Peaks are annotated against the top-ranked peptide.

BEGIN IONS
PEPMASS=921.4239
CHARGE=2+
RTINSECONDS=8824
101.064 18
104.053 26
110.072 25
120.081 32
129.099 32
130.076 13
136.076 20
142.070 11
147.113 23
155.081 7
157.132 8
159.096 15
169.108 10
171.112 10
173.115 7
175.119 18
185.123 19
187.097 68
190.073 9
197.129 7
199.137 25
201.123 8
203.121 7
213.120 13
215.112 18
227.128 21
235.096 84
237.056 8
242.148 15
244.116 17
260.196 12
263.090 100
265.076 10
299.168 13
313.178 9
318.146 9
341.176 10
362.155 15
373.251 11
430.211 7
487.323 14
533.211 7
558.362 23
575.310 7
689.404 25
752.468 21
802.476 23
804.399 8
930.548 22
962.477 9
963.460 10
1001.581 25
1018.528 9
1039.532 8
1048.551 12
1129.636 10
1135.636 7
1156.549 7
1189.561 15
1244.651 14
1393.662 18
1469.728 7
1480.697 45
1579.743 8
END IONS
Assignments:
- 104.053: imm M
- 147.113: y1
- 235.096: a2
- 242.148: int(QL)
- 260.196: y2
- 263.090: b2
- 299.168: int(ANL)
- 318.146: int(MVS)
- 362.155: b3
- 430.211: int(LMAN)
- 487.323: y4
- 558.362: y5
- 689.404: y6
- 802.476: y7
- 930.548: y8
- 1001.581: y9
- 1129.636: y10
- 1244.651: y11
- 1393.662: y12
- 1480.697: y13
- 1579.743: y14
Peptide: MMVSC(+45.99)DQAQLMANLIK [confident]
Precursor error: -2.5 ppm
Cleavages seen: 13 of 15
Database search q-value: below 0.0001
Source protein: Catechol-O-methyltransferase domain containing 1 (COMTD1, A0A8V0ZMG3)
Species: Gallus gallus
Neutral mass: 1840.833 Da
Stretches of unproven order: N13-L14

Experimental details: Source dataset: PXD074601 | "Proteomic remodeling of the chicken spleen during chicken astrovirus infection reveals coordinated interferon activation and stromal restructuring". Taxonomy: Gallus gallus. Recorded for this sample: strain: specific-pathogen-free White Leghorn; material: spleen; time: 4 days post-infection. The peptides result from digestion with trypsin. Data acquired on Q Exactive.